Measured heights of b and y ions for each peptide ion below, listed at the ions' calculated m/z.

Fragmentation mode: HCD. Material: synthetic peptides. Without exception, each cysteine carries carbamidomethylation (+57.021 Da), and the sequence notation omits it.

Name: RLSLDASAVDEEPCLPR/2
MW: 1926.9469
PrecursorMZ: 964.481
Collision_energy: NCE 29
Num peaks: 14
175.119 10 y1
270.192 8 b2
272.172 11 y2
585.336 88 b5
642.339 74 y5
771.382 21 y6
900.424 100 y7
913.510 11 b9
1015.451 8 y8
1028.537 74 b10
1157.580 25 b11
1286.622 49 b12
1343.626 74 y12
1656.790 12 b15

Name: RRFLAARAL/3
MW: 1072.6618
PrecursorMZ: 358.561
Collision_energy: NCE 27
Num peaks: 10
132.102 28 y1
157.108 11 b2++
203.139 5 y2
322.703 4 b5++
358.222 23 b6++
359.240 100 y3
430.277 28 y4
501.314 49 y5
614.398 10 y6
761.467 9 y7

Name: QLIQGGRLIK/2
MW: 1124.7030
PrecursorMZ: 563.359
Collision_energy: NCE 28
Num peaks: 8
147.113 100 y1
242.150 32 b2
355.234 19 b3
442.787 26 y8++
499.329 22 y9++
643.425 49 y6
771.484 87 y7
884.568 92 y8

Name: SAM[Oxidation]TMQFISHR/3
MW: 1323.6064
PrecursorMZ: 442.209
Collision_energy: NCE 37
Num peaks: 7
159.076 38 b2
175.119 82 y1
312.178 19 y2
399.210 100 y3
512.294 75 y4
659.362 52 y5
787.421 45 y6

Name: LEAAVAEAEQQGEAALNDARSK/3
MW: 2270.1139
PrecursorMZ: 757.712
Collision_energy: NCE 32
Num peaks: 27
147.113 28 y1
243.134 100 b2
314.171 62 b3
385.208 46 b4
461.283 33 y4
484.277 8 b5
555.314 8 b6
566.291 8 y11++
576.310 14 y5
690.353 25 y6
694.350 21 y13++
758.871 20 y14++
794.390 40 y15++
803.437 30 y7
858.911 30 y16++
874.474 28 y8
894.430 85 y17++
943.964 36 y18++
945.511 26 y9
979.482 28 y19++
1015.001 46 y20++
1074.554 10 y10
1079.522 18 y21++
1131.575 49 y11
1259.634 23 y12
1387.692 18 y13
1516.735 11 y14

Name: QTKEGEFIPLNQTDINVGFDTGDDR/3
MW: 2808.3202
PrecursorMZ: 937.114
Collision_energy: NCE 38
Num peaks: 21
175.119 70 y1
230.114 8 b2
290.146 100 y2
358.208 4 b3
405.173 2 y3
462.194 9 y4
544.273 4 b5
563.242 88 y5
673.315 4 b6
678.269 16 y6
820.384 9 b7
825.337 12 y7
882.359 66 y8
933.468 9 b8
981.427 23 y9
1095.470 31 y10
1208.554 18 y11
1323.581 12 y12
1424.629 10 y13
1552.687 3 y14
1666.730 2 y15